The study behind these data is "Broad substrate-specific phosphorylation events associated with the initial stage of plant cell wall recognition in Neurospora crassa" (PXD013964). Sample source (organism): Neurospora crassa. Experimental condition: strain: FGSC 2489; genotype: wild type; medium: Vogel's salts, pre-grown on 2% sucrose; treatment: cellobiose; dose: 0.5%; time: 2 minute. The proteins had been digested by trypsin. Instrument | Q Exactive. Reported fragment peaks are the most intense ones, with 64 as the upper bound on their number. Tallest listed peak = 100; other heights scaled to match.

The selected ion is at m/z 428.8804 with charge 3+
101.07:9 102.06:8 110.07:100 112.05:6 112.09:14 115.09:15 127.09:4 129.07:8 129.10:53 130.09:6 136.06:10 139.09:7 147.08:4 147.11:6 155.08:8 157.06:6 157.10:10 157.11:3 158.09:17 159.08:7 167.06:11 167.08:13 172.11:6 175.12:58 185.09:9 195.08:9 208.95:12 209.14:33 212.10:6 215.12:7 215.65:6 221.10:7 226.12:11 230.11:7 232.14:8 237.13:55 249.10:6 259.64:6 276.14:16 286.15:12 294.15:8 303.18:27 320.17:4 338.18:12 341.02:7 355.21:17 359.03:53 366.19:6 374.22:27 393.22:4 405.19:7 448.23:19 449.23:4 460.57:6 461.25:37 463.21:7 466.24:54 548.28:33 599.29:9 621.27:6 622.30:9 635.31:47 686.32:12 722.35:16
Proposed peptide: HVTQPSSSSAAGR (confidence 99%)
Modifications: none
Calculated mass: 1283.6218 Da
Share of listed intensity explained: 64%
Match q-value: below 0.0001
Taxon: Neurospora crassa
Measured neutral mass: 1283.619 Da
Peak annotations: 110.07 imm H | 175.12 y1 | 237.13 b2 | 466.24 b4 | 635.31 y7 | 461.25 y5 | 209.14 a2 | 548.28 y6 | 374.22 y4 | 303.18 y3 | 448.23 b4-H2O | 158.09 y1-NH3 | 722.35 y8 | 112.09 imm R-NH3 | 167.08 PS-H2O internal | 286.15 y3-NH3 | 338.18 b3 | 226.12 QP internal | 157.10 PS-CO internal | 101.07 imm Q | 185.09 PS internal | 129.07 AG internal | 232.14 y2 | 215.12 y2-NH3 | 159.08 SA internal | 230.11 TQ internal | 212.10 TQ-H2O internal | 320.17 b3-H2O | 157.11 y1-H2O